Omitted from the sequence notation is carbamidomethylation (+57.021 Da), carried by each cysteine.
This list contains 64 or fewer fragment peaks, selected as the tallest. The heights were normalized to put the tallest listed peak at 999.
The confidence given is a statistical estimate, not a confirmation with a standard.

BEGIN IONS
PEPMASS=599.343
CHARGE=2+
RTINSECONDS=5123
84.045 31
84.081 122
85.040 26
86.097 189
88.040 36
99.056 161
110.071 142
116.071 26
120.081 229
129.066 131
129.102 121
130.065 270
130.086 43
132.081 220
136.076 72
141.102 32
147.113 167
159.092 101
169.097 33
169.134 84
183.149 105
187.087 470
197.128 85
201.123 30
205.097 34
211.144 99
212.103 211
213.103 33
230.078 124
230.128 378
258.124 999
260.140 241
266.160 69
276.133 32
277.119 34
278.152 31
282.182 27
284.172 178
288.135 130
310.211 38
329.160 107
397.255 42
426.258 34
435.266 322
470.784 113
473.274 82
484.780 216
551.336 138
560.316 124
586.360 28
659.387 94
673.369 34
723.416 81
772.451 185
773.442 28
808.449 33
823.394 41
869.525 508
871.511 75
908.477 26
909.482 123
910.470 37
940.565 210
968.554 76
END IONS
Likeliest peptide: AWAPLVYLHK - 99%
Calculated mass: 1196.6706 Da
Matched intensity: 55%
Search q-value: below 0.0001
Neutral mass: 1196.671 Da
Peak annotations: 147.113: y1, 284.172: y2, 397.255: y3, 560.316: y4, 659.387: y5, 869.525: y7, 435.266: y7++, 940.565: y8, 470.784: y8++, 258.124: b2, 329.160: b3, 129.102: y1-H2O, 130.086: y1-NH3, 266.160: y2-H2O, 230.128: a2, 141.102: int(AP-CO), 169.097: int(AP), 183.149: int(PL-CO), 211.144: int(PL), 282.182: int(APL), 310.211: int(PLV), 473.274: int(PLVY), 586.360: int(PLVYL), 723.416: int(PLVYLH), 84.081: imm K-NH3, 86.097: imm L/I, 110.071: imm H, 136.076: imm Y, 159.092: imm W

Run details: Sampled organism(s): Nematostella vectensis. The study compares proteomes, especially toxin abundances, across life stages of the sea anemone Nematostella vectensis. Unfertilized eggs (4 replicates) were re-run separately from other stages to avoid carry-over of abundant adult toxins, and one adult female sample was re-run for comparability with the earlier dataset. Proteins were proteolysed with trypsin. Fragmentation: HCD; instrument: Q Exactive.